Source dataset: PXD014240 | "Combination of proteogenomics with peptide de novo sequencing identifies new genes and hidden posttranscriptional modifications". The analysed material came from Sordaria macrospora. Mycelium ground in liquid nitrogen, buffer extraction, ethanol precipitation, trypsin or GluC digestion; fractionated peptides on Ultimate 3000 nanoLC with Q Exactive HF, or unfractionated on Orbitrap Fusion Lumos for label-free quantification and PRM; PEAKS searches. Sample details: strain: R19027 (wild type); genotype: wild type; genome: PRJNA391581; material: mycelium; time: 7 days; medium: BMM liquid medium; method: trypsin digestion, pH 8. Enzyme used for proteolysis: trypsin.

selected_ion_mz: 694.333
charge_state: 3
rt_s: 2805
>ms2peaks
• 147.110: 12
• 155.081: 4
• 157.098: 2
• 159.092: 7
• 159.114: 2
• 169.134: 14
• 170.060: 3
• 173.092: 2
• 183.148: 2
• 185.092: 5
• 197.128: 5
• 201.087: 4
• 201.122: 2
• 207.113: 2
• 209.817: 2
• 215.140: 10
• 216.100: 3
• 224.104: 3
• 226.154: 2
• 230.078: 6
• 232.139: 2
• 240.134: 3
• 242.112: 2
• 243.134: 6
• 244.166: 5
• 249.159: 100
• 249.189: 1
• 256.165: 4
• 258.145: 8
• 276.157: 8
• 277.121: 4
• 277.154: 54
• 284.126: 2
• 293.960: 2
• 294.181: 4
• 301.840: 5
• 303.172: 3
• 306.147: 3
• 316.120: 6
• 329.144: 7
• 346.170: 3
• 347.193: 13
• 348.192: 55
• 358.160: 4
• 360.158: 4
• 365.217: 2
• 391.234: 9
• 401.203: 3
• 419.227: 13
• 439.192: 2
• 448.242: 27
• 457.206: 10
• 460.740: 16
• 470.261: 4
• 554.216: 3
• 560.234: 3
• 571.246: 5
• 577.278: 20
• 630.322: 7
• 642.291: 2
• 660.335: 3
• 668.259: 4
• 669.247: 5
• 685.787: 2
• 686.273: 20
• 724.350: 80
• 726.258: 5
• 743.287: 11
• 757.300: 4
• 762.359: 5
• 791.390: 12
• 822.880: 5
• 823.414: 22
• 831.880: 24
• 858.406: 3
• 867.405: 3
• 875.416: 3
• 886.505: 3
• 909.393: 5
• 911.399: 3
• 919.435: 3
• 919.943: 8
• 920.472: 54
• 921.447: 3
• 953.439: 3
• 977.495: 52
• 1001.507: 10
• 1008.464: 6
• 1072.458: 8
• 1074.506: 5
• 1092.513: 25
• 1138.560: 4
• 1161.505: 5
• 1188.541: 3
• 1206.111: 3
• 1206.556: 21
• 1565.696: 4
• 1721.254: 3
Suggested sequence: YIAAPSGSQNDGPVFETAEK (prob. 99%)
Molecular formula: C91H137N23O33
Calculated mass: 2079.9749 Da
Explained intensity: 75%
Bonds covered: 16 of 19
Protein: MGS-like domain-containing protein (SMACR_05730, A0A8S8ZBR0)
Species: Sordaria macrospora
Observed mass: 2079.977 Da
Order not fixed by the main ion series: Y1-I2, S6-G7, S8-Q9
Annotation: 147.11 [y1], 276.16 [y2], 347.19 [y3], 448.24 [y4], 577.28 [y5], 724.35 [y6], 823.41 [y7], 920.47 [y8], 460.74 [y8++], 977.50 [y9], 1092.51 [y10], 1206.56 [y11], 1565.70 [y15], 831.88 [y16++], 867.41 [y17++], 277.15 [b2], 348.19 [b3], 419.23 [b4], 660.34 [b7], 875.42 [b9], 1161.51 [b12], 258.15 [y2-H2O], 1074.51 [y10-H2O], 1188.54 [y11-H2O], 822.88 [y16-H2O++], 858.41 [b9-NH3], 249.16 [a2], 391.23 [a4], 155.08 [internal-GP], 157.10 [internal-PS-CO], 169.13 [internal-PV-CO], 173.09 [internal-TA], 185.09 [internal-PS], 197.13 [internal-PV], 201.09 [internal-AE], 224.10 [internal-PSG-H2O], 230.08 [internal-ND], 240.13 [internal-AAP], 242.11 [internal-PSG], 256.17 [internal-IAA], 329.14 [internal-PSGS], 457.21 [internal-PSGSQ], 571.25 [internal-PSGSQN]